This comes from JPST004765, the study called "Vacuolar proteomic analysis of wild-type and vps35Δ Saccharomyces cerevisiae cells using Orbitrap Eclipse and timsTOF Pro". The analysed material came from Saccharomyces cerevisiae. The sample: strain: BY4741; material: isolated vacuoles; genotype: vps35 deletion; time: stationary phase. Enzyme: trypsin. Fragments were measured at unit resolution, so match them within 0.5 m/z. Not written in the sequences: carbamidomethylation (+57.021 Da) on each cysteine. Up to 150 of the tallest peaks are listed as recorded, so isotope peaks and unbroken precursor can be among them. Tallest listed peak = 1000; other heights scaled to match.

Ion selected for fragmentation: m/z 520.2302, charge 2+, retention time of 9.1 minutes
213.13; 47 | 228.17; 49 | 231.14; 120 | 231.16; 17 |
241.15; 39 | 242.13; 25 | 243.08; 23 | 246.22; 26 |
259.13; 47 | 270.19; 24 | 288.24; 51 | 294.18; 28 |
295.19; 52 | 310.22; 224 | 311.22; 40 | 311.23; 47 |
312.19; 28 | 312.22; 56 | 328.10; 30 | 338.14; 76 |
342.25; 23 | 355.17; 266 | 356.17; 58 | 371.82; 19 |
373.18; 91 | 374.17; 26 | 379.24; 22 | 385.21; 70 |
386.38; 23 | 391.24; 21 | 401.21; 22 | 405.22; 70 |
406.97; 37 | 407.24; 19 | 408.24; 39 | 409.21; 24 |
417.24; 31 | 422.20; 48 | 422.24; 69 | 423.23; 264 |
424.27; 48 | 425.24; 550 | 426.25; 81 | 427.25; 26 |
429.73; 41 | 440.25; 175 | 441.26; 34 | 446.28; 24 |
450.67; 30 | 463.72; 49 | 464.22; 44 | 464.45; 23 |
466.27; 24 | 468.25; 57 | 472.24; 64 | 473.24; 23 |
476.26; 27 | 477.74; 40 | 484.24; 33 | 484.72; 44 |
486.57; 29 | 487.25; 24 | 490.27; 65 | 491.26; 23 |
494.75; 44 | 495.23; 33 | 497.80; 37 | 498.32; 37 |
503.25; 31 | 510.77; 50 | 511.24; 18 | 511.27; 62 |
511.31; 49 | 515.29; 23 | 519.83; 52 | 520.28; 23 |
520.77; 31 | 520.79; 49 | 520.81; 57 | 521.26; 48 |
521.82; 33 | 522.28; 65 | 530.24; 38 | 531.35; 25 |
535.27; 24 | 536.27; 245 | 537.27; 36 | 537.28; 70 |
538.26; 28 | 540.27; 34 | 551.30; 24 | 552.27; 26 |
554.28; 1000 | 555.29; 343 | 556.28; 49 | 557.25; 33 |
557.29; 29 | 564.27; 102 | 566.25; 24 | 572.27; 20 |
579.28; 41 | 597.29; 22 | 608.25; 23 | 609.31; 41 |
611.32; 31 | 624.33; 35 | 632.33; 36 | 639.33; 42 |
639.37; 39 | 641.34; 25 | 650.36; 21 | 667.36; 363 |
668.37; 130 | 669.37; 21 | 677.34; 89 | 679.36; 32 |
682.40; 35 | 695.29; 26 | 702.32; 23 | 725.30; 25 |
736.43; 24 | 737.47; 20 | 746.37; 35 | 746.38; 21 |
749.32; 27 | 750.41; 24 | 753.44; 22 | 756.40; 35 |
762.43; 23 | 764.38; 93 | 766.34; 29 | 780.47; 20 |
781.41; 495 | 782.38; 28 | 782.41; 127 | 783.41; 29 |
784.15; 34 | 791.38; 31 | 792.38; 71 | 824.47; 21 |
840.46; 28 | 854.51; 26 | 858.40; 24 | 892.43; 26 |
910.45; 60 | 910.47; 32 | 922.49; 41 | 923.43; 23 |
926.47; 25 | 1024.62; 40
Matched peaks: 310.22: y2 +YK, 425.24: y3 +D, 554.28: y4 +E, 667.36: y5 +I, 781.41: y6 +N, 910.45: y7 +E, 259.13: b2 +EE, 373.18: b3 +N, 407.24: y3-18, 536.27: y4-18, 764.38: y6-17, 892.43: y7-18, 241.15: b2-18, 355.17: b3-18, 468.25: b4-18, 597.29: b5-18, 231.14: a2, 374.17: b3 13C, 426.25: y3 13C, 555.29: y4 13C, 668.37: y5 13C, 782.38: y6 13C
Sequence: EENIEDYK
Match probability: 0.99
Elemental formula: C44H66N10O19
Calculated mass: 1038.4506 Da
Share of listed intensity explained: 46%
Bonds covered: 6 of 7
Protein: Nucleolar complex protein 2 (NOC2, P39744)
Residues: 215-222
Precursor neutral mass: 1038.446 Da